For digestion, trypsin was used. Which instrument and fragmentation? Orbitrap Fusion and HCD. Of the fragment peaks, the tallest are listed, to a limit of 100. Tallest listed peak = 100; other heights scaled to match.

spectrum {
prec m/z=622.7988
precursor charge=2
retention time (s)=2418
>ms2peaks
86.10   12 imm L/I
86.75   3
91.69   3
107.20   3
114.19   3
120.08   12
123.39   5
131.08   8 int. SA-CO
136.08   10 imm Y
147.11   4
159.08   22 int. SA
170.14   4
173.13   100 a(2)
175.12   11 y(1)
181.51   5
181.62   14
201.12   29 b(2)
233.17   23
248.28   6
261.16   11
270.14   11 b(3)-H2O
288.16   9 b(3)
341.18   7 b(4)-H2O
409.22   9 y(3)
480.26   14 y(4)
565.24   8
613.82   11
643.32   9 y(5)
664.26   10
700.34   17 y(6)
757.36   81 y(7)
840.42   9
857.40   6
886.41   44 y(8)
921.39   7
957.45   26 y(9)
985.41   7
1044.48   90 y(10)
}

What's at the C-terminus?
R (arginine).

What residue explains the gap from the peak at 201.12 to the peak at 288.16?
Gap of 87.04 observed, consistent with residue mass 87.03 for serine (S).

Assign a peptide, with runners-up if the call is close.
SISAEGGYAYAR - very strong, 99%

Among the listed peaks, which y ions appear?
y1, y3, y4, y5, y6, y7, y8, y9 and y10.

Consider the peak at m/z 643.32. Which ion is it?
The m/z 643.32 peak is y(5), meaning the last 5 residues (YAYAR), charge 1+.